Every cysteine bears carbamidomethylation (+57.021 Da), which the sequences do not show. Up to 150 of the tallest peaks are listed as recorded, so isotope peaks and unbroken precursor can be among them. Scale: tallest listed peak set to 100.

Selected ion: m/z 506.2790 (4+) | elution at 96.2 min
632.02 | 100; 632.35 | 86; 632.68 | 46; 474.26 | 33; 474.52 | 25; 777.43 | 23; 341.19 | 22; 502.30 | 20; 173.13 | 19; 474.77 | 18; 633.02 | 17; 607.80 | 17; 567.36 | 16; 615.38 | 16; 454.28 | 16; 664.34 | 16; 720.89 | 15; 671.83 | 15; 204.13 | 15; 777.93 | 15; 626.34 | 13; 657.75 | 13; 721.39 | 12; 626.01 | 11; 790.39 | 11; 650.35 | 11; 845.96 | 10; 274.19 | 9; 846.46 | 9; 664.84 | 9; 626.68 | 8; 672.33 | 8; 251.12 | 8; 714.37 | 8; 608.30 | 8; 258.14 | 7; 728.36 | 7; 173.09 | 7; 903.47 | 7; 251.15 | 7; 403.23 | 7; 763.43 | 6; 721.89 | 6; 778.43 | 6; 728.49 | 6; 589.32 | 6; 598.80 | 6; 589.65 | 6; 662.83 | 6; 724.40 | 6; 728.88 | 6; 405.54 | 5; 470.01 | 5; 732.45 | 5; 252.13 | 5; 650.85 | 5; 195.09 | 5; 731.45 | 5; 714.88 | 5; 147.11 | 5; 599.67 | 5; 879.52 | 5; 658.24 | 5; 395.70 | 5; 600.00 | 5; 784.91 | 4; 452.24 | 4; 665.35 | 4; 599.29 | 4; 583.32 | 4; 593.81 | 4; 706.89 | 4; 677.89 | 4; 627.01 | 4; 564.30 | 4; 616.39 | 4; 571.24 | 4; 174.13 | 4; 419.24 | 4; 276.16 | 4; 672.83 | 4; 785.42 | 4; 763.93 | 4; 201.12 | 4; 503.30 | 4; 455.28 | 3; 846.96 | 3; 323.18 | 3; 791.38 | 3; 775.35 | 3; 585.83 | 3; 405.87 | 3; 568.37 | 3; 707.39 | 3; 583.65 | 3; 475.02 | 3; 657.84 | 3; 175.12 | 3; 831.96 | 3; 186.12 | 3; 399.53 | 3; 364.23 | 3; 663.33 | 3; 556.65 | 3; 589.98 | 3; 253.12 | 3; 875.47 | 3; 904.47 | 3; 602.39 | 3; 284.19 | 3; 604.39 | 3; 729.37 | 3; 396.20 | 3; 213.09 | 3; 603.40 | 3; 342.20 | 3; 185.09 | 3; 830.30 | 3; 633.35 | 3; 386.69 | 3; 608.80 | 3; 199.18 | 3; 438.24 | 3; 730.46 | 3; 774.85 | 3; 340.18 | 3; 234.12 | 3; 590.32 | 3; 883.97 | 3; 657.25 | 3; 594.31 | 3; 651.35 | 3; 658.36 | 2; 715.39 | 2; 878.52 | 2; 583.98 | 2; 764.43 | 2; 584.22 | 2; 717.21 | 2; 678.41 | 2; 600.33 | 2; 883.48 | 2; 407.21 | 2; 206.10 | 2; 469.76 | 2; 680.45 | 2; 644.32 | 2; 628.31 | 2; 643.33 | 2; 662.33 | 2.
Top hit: GAPERILDRCSSILLHGK
Certainty: confident, 99%
Error: +1.4 ppm | Matched intensity: 44% | From protein: Sodium/potassium-transporting ATPase subunit alpha-1 (Atp1a1, Q8VDN2) | Location: 509-526 | Organism: Mus musculus | Order taken from the database: G1-A2, R5-D8, R9-S11
Assigned peaks: 147.11 -> y(1)+ | 186.12 -> y(2)-H2O+ | 204.13 -> y(2)+ | 284.19 -> y(5)++ | 323.18 -> y(3)-H2O+ | 341.19 -> y(3)+ | 342.20 -> y(3)+ iso1 | 364.23 -> internal LLH | 419.24 -> y(8)-NH3++ | 454.28 -> y(4)+ | 455.28 -> y(4)+ iso1 | 474.26 -> y(16)++++ | 474.52 -> y(16)++++ iso1 | 474.77 -> y(16)++++ iso2 | 475.02 -> y(16)++++ iso3 | 556.65 -> y(14)+++ | 567.36 -> y(5)+ | 568.37 -> y(5)+ iso1 | 585.83 -> y(10)++ | 599.67 -> y(15)+++ | 600.00 -> y(15)+++ iso1 | 600.33 -> y(15)+++ iso2 | 628.31 -> b(11)++ | 632.02 -> y(16)+++ | 632.35 -> y(16)+++ iso1 | 632.68 -> y(16)+++ iso2 | 633.02 -> y(16)+++ iso3 | 662.83 -> b(12)-H2O++ | 663.33 -> b(12)-H2O++ iso1 | 671.83 -> b(12)++ | 672.33 -> b(12)++ iso1 | 672.83 -> b(12)++ iso2 | 680.45 -> y(6)+ | 724.40 -> internal PERILD | 784.91 -> b(14)++ | 785.42 -> b(14)++ iso1
Another precursor seems to contribute: YSRPGTQLLVEVR (3+), giving 175.12 -> y(1)+ | 274.19 -> y(2)+ | 403.23 -> y(3)+ | 502.30 -> y(4)+ | 615.38 -> y(5)+ | 662.33 -> b(6)+ | 790.39 -> b(7)+ | 903.47 -> b(8)+

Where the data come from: Organism of origin: Mus musculus. Experimental condition: material: primary hepatocytes; genotype: liver-specific Cluh knockout. Proteins were cut into peptides with trypsin. Note that the data were acquired on Q Exactive with HCD fragmentation.